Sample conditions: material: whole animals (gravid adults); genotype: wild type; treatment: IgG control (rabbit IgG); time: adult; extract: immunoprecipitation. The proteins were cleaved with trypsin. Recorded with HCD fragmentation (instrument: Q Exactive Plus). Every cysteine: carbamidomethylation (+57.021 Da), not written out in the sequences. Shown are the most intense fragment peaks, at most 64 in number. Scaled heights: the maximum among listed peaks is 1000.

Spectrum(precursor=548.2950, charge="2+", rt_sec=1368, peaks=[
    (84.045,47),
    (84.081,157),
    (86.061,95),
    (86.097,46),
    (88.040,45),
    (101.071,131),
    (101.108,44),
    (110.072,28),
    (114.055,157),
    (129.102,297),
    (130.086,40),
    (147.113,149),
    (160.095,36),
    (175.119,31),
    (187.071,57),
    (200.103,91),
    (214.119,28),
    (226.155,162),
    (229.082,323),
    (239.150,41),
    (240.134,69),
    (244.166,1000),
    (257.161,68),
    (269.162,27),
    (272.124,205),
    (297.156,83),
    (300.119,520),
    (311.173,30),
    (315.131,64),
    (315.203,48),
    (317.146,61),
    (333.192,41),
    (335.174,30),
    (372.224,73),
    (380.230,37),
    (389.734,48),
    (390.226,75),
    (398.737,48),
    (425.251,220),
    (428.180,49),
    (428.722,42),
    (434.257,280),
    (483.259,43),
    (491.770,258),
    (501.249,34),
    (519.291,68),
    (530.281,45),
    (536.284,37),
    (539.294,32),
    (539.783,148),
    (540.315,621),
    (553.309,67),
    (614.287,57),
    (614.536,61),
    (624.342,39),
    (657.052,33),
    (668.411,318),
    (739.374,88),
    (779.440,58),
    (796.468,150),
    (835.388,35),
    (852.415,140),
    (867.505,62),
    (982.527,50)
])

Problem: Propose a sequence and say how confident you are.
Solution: (ac)-ADAQKPAGAPK, secure

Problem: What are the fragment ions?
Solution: 84.05 immonium Q-NH3, 84.08 immonium K-NH3, 86.06 a1, 88.04 immonium D, 101.07 immonium Q, 101.11 immonium K, 114.06 b1, 129.10 y1-H2O, 130.09 y1-NH3, 147.11 y1, 187.07 internal DA, 200.10 internal AQ, 226.16 y2-H2O, 229.08 b2, 244.17 y2, 257.16 internal QK, 272.12 a3, 297.16 internal PAGA, 300.12 b3, 315.13 internal DAQ, 315.20 y3, 372.22 y4, 390.23 y8-NH3^2+, 398.74 y8^2+, 425.25 internal AQKP, 428.18 b4, 434.26 y9^2+, 483.26 y10-NH3^2+, 491.77 y10^2+, 539.29 prec-H2O^2+, 539.78 prec-NH3^2+, 540.32 y6, 668.41 y7, 779.44 y8-NH3, 796.47 y8, 835.39 b9-NH3, 852.42 b9, 867.51 y9, 982.53 y10

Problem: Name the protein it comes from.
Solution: Rpt-5 (WBGene00272042, A0A2A6BMM5, Pristionchus pacificus), residues 2 to 12.